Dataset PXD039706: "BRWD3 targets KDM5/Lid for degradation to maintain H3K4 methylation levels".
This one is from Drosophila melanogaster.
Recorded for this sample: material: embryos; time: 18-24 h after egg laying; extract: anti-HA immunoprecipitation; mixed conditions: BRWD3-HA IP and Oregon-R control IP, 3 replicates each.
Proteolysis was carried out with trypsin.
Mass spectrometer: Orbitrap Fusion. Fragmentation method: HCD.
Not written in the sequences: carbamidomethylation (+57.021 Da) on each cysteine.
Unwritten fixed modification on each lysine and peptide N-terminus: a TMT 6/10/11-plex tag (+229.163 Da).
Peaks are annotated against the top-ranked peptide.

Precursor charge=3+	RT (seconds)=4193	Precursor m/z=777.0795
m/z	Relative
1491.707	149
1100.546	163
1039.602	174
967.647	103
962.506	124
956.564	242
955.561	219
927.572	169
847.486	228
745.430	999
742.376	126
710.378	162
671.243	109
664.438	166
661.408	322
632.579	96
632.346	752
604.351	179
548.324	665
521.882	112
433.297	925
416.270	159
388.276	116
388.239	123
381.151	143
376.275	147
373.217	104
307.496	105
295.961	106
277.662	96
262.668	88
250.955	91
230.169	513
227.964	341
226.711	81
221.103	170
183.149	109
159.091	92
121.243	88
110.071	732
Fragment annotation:
- 376.275: y1
- 433.297: y2
- 548.324: y3
- 661.408: y4
- 847.486: y5
- 962.506: y6
- 416.270: b2
- 632.346: b4
- 745.430: b5
- 955.561: b7
- 388.276: a2
- 604.351: a4
- 927.572: a7
- 381.151: int. HQD
- 110.071: imm. H
- 159.091: imm. W
- 230.169: tag ion
- 956.564: b7 iso1
Peptide: SVSELPIM[+15.9949]HQDWLN[+0.9840]GK [0.90] / SVSELPIMH[+15.9949]QDWLN[+0.9840]GK [0.05]
The doubt is over which residue is modified.
Modifications: oxidation on M8 and deamidation on N14; Chemical formula: C98[13C]8H167N23[15N]2O31S; Theoretical neutral mass: 2328.2190 Da; Error: -1.0 ppm; Backbone bonds with an ion: 10 of 15; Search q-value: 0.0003; Order taken from the database: S1-V2, S3-E4, P6-I7, M8-Q10